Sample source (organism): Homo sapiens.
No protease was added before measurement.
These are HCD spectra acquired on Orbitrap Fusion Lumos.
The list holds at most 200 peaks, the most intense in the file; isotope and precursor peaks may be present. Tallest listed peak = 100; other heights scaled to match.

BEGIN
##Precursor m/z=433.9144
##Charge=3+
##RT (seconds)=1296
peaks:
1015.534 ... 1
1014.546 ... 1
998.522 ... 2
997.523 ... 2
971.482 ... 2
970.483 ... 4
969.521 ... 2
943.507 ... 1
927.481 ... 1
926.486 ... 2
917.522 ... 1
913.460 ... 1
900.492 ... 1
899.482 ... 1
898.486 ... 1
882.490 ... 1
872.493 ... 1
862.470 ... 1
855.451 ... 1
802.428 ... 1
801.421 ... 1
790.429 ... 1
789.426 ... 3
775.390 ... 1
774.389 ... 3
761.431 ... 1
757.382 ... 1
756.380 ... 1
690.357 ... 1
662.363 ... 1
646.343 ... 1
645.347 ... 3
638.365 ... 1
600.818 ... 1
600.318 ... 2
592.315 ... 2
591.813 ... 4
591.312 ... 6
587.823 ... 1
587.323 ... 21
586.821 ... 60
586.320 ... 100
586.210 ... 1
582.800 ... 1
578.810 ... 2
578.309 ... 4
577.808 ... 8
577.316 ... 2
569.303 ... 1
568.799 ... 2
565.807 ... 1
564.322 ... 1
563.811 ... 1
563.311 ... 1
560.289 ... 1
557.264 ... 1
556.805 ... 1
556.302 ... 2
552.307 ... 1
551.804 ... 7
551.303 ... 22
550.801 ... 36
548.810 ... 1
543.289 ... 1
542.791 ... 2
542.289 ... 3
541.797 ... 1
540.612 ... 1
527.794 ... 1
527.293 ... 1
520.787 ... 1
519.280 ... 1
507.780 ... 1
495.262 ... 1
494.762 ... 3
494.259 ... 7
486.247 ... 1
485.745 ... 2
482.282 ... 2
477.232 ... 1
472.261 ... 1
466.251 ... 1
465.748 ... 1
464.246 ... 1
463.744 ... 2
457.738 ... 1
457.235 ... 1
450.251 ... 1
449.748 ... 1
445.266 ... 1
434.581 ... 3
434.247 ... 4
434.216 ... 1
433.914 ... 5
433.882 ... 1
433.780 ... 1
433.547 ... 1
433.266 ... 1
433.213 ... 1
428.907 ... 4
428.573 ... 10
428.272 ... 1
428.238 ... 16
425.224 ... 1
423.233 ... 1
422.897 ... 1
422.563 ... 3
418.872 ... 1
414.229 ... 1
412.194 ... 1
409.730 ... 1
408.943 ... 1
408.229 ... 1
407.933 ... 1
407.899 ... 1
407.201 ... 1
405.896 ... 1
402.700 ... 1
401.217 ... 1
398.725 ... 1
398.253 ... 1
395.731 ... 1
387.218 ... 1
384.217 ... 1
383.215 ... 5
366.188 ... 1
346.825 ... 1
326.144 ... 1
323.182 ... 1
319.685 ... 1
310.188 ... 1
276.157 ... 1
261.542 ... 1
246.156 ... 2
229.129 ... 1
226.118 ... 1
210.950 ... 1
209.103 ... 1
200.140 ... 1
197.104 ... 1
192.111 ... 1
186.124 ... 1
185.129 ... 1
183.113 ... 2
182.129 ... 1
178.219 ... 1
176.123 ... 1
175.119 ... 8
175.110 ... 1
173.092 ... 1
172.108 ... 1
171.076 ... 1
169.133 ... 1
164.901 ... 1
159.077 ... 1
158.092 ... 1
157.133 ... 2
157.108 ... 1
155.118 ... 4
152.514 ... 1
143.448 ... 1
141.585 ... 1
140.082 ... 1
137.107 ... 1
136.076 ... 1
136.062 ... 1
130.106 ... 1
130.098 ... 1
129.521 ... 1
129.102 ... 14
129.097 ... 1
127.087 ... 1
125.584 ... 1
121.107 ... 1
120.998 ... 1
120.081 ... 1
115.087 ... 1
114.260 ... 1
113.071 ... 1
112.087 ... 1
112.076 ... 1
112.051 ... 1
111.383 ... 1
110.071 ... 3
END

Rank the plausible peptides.
- KALGREYVHAR | confident

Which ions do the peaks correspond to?
| m/z | ion |
|---|---|
| 586.320 | y10++ |
| 586.821 | y10++ isotope |
| 550.801 | y9++ |
| 551.303 | y9++ isotope |
| 587.323 | y10++ 2nd isotope |
| 428.238 | precursor-NH3+++ |
| 428.573 | precursor-NH3+++ isotope |
| 175.119 | y1+ |
| 577.808 | y10-NH3++ |
| 551.804 | y9++ 2nd isotope |
| 494.259 | y8++ |
| 433.914 | precursor+++ |
| 383.215 | y3+ |
| 970.483 | y8-NH3+ |
| 578.309 | y10-NH3++ isotope |
| 434.247 | precursor+++ isotope |
| 428.907 | precursor-NH3+++ 2nd isotope |
| 774.389 | y6+ |
| 494.762 | y8++ isotope |
| 110.071 | H immonium |
| 542.289 | y9-NH3++ |
| 645.347 | y5+ |
| 434.581 | precursor+++ 2nd isotope |
| 183.113 | b2-NH3+ |
| 157.133 | int(AL-CO) |
| 246.156 | y2+ |
| 482.282 | y4+ |
| 578.810 | y10-NH3++ 2nd isotope |
| 542.791 | y9-NH3++ isotope |
| 971.482 | y8-NH3+ isotope |
| 577.316 | y10-H2O++ |
| 485.745 | y8-NH3++ |
| 495.262 | y8++ 2nd isotope |
| 775.390 | y6+ isotope |
| 136.076 | Y immonium |
| 587.823 | y10++ 3rd isotope |
| 401.217 | b7-NH3++ |
| 457.235 | y7-NH3++ |
| 366.188 | y3-NH3+ |
| 192.111 | y3++ |
| 801.421 | b7-NH3+ |
| 541.797 | y9-H2O++ |
| 552.307 | y9++ 3rd isotope |
| 384.217 | y3+ isotope |
| 185.129 | int(AL) |
| 917.522 | b8+ |
| 543.289 | y9-NH3++ 2nd isotope |
| 756.380 | y6-H2O+ |
| 229.129 | y2-NH3+ |
| 157.108 | y1-H2O+ |
| 200.140 | b2+ |
| 398.253 | int(ALGR) |
| 319.685 | b6-NH3++ |
| 176.123 | y1+ isotope |
| 913.460 | y7-NH3+ |
| 158.092 | y1-NH3+ |
| 182.129 | b2-H2O+ |
| 900.492 | b8-NH3+ |
| 457.738 | y7-NH3++ isotope |
| 465.748 | y7++ |
| 112.087 | R-NH3 immonium |
| 563.311 | b10++ |
| 466.251 | y7++ isotope |
| 209.103 | int(HA) |
| 519.280 | b9-NH3++ |
| 802.428 | b7-NH3+ isotope |
| 409.730 | b7++ |
| 486.247 | y8-NH3++ isotope |
| 757.382 | y6-H2O+ isotope |
| 638.365 | b6-NH3+ |

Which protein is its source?
Bcl-2-related ovarian killer protein (BOK, Q9UMX3), residues 32 to 42.